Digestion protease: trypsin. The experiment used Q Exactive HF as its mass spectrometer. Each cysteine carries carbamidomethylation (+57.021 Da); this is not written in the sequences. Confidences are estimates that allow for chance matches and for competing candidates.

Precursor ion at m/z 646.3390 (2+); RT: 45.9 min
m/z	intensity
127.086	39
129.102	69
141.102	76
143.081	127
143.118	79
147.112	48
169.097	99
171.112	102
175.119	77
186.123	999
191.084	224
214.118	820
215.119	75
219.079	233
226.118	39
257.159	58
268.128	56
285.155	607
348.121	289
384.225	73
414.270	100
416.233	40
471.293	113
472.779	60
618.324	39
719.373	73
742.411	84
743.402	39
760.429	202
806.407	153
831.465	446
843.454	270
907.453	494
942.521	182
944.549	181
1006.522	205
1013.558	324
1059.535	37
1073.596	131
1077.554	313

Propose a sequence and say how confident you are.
{"SMEIAINETKR": "90%"}

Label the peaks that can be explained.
{"y7": 831.465, "b3": 348.121, "b2": 219.079, "a2": 191.084, "y6": 760.429, "y8": 944.549, "y9": 1073.596, "y6-18": 742.411, "y1": 175.119, "y8^2+": 472.779, "y7^2+": 416.233, "y6-17": 743.402}
Apparently also in the isolation window: NVAVTSTM[Oxidation]GPGIK/2 at m/z 645.84, with y1 147.112, b2 214.118, b3 285.155, b4 384.225, y4 414.270, y5 471.293, y6 618.324, y7 719.373, y8 806.407, y9 907.453, y10 1006.522, y11 1077.554